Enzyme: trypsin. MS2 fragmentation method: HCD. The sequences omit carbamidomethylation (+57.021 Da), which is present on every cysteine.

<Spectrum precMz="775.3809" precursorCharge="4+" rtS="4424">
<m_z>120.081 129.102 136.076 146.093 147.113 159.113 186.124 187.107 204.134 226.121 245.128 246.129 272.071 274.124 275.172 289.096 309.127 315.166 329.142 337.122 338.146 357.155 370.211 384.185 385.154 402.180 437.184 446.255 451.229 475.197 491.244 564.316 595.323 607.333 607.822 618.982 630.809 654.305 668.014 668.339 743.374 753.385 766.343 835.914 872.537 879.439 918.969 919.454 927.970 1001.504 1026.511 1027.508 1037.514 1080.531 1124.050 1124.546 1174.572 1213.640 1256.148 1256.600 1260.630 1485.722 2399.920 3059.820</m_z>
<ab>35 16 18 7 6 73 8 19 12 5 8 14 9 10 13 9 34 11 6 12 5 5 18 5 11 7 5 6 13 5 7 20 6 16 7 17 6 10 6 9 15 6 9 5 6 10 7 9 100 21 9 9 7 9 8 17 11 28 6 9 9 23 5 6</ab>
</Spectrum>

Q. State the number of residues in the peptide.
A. The peptide has 29 residues.

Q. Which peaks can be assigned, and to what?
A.
- 147.113: y1+ +K
- 204.134: y2+ +G
- 275.172: y3+ +A
- 491.244: y5+ +SE
- 246.129: y5++
- 654.305: y6+ +Y
- 753.385: y7+ +V
- 1026.511: y10+ +SSV
- 1260.630: y12+ +PH
- 630.809: y12++
- 1485.722: y14+ +PQ
- 743.374: y14++
- 835.914: y16++ +GK
- 879.439: y17++ +S
- 927.970: y18++ +P
- 618.982: y18+++
- 1001.504: y19++ +F
- 668.014: y19+++
- 1174.572: y23++
- 187.107: b2+ +SV
- 315.166: b3+ +Q
- 475.197: b4+ +C
- 1080.531: b20++
- 1124.050: b21++ +S
- 129.102: y1-H2O+
- 186.124: y2-H2O+
- 918.969: y18-H2O++
- 919.454: y18-NH3++
- 159.113: a2+
- 226.121: int. PQ
- 245.128: int. FP
- 274.124: int. CL
- 289.096: int. QC
- 370.211: int. PSGK
- 402.180: int. QCL
- 437.184: int. CLY
- 595.323: int. PSGKPQ
- 120.081: immonium F
- 136.076: immonium Y
- 1027.508: y10+ isotope
- 1124.546: b21++ isotope

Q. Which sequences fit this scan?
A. SVQCLYTSSAFPSGKPQPHSSVVYSEAGK, probability 99%

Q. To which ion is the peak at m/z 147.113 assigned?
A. Peak at m/z 147.113, assigned y1+: the last residue (K), charge 1+.